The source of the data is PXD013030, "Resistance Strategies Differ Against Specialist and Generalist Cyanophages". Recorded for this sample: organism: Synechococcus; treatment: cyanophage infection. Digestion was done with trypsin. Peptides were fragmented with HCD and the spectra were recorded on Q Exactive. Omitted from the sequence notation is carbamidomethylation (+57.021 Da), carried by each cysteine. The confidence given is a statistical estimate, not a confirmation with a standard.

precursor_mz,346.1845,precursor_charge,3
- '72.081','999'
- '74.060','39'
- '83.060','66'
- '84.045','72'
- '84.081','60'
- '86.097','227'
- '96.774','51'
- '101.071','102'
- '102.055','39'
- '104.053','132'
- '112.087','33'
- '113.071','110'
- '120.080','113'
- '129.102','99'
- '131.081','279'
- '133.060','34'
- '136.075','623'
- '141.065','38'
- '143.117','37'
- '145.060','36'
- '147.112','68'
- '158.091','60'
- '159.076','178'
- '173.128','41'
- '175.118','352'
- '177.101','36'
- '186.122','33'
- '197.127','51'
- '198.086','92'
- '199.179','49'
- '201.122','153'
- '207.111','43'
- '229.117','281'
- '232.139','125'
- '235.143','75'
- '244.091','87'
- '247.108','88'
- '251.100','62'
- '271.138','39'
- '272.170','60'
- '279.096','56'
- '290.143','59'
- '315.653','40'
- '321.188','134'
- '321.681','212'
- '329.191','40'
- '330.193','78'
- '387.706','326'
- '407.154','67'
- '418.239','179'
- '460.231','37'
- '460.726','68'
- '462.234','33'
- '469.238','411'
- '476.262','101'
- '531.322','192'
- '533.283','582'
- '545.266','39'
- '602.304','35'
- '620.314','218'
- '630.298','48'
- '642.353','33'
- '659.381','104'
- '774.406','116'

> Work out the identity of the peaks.
y1 +R: 175.118
y2 +D: 290.143
y3 +K: 418.239
y4 +I: 531.322
y5 +Q: 659.381
y5++: 330.193
y6 +D: 774.406
y6++: 387.706
y7++ +Y: 469.238
y1-NH3: 158.091
y5-NH3: 642.353
y5-H2O++: 321.188
y5-NH3++: 321.681
y7-H2O++: 460.231
y7-NH3++: 460.726
a2: 235.143
int. DQ: 244.091
int. YD-CO: 251.100
int. YD: 279.096
int. YDQ: 407.154
imm(V): 72.081
imm(Q-NH3): 84.045
imm(K-NH3): 84.081
imm(L/I): 86.097
imm(Q): 101.071
imm(R-NH3): 112.087
imm(Y): 136.075

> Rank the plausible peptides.
#1 VYDQIKDR [99%]